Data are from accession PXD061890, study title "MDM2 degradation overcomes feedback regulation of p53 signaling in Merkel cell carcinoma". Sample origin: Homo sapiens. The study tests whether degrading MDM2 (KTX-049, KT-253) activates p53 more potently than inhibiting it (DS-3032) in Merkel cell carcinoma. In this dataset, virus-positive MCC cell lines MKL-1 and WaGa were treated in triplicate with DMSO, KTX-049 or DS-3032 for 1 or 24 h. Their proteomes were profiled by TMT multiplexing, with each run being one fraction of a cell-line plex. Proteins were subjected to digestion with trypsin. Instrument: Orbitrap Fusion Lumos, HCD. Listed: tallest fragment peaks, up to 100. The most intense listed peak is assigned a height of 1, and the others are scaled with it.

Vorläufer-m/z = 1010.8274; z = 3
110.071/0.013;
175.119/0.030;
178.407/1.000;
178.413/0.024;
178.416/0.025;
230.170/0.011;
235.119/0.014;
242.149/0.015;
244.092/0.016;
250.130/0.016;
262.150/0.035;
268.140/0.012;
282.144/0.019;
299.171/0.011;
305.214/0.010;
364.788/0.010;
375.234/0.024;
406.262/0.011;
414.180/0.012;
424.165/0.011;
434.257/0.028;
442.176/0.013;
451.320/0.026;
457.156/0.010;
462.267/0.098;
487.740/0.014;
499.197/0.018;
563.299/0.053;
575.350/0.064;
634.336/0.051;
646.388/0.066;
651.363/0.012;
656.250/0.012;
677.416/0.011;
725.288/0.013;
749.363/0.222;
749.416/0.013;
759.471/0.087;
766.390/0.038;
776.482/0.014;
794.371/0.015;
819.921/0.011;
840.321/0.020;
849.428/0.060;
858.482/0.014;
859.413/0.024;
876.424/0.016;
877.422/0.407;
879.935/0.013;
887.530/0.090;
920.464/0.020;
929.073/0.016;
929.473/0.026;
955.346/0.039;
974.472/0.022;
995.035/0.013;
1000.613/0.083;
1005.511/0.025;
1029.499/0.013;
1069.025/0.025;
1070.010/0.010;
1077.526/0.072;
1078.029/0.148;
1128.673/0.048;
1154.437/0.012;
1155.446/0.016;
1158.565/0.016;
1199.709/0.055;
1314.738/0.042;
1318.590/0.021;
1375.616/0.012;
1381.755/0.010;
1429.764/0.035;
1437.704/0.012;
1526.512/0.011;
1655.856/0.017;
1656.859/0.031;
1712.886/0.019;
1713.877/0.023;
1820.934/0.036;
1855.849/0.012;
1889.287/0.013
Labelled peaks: y1 +R = 175.119 | y2 +S = 262.150 | y3 +L = 375.234 | y4 +S = 462.267 | y5 +L = 575.350 | y6 +A = 646.388 | y7 +L = 759.471 | y8 +Q = 887.530 | y9 +L = 1000.613 | y10 +Q = 1128.673 | y11 +A = 1199.709 | y12 +D = 1314.738 | y13 +D = 1429.764 | y15 +PE = 1655.856 | y16 +G = 1712.886 | y20^2+ = 1077.526 | b1 +[TMTpro]-E = 434.257 | b2 +E = 563.299 | b3 +A = 634.336 | b4 +D = 749.363 | b5 +Q = 877.422 | b6 +P = 974.472 | b8 +PS = 1158.565 | b9 +C[Carbamidomethyl] = 1318.590 | b10 +G = 1375.616 | y15-17^2+ = 819.921 | b5-18 = 859.413 | a1 = 406.262 | a5 = 849.428 | int. QL = 242.149 | int. DQ = 244.092 | int. PPS = 282.144 | int. PPSC[Carbamidomethyl] = 442.176 | int. PEDD = 457.156 | int. PPSC[Carbamidomethyl]G = 499.197 | int. PEDDAQ = 656.250 | tag ion = 305.214 | y20^2+ iso1 = 1078.029 | y15 iso1 = 1656.859 | y16 iso1 = 1713.877
Candidate: [TMTpro]-EEADQPPSC[Carbamidomethyl]GPEDDAQLQLALSLSR - secure
Modified residues: a TMTpro tag on the N-terminus and carbamidomethylation on C9 | Formula: C120[13C]7H205N33[15N]2O48S | Calculated monoisotopic mass: 3029.4572 Da | Error: +1.0 ppm | Protein's organism: Homo sapiens | Neutral mass: 3029.460 Da